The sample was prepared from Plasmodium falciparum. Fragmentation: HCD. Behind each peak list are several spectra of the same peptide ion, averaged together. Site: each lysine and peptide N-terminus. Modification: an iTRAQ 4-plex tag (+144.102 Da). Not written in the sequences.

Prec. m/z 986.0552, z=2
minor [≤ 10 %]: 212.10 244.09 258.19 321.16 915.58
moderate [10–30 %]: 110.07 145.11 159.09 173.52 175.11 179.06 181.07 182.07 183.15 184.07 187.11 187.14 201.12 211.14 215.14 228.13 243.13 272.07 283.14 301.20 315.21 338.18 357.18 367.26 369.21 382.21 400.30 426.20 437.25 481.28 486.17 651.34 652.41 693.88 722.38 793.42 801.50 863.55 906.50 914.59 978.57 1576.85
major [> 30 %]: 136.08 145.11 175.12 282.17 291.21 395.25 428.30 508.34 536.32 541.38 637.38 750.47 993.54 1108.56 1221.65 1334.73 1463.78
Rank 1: HIIELIDSLAADVVYR (confidence 99%)
Cleavages seen: 15 of 15
Order not shown by the fragments: none
Fragment annotation: 175.12 (y1), 338.18 (y2), 437.25 (y3), 536.32 (y4), 651.34 (y5), 722.38 (y6), 793.42 (y7), 906.50 (y8), 993.54 (y9), 1108.56 (y10), 1221.65 (y11), 1334.73 (y12), 1463.78 (y13), 1576.85 (y14), 282.17 (b1), 395.25 (b2), 508.34 (b3), 637.38 (b4), 750.47 (b5), 863.55 (b6), 978.57 (b7), 321.16 (y2-NH3), 367.26 (a2), 201.12 (int. SL), 215.14 (int. IE-CO), 243.13 (int. IE), 357.18 (int. AADV), 110.07 (Imm-H), 136.08 (Imm-Y), 145.11 (intact tag)